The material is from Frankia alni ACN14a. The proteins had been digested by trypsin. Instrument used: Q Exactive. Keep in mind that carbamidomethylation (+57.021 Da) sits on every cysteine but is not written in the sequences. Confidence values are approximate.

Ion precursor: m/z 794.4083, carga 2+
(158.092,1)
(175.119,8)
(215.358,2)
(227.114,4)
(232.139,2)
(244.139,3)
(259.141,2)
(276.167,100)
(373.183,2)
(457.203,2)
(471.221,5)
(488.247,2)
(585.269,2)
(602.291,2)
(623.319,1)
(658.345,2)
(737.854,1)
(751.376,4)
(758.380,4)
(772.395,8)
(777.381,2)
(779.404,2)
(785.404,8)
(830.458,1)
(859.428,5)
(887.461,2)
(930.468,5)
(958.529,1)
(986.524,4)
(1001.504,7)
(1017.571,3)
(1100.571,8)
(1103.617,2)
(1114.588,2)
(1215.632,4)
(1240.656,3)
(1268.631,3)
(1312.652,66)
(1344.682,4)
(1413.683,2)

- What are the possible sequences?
  SRETLAATGVNPDTR (near certain)

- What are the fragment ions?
  y(1)-NH3 158.092; y(1) 175.119; b(2)-NH3 227.114; b(2) 244.139; y(2)-NH3 259.141; y(2) 276.167; b(3) 373.183; b(4)-NH3 457.203; y(4)-NH3 471.221; y(4) 488.247; y(5)-NH3 585.269; y(5) 602.291; y(7) 758.380; prec-H2O 2+ 785.404; y(8) 859.428; b(9) 887.461; y(9) 930.468; a(10) 958.529; b(10) 986.524; y(10) 1001.504; b(11) 1100.571; y(11) 1114.588; y(12) 1215.632; b(13) 1312.652; y(13) 1344.682

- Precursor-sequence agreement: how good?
  Referenced to the computed m/z of 794.4079, the error is +0.5 ppm.

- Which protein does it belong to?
  Small ribosomal subunit protein uS13 (rpsM, Q0RRP6), residues 30 to 44.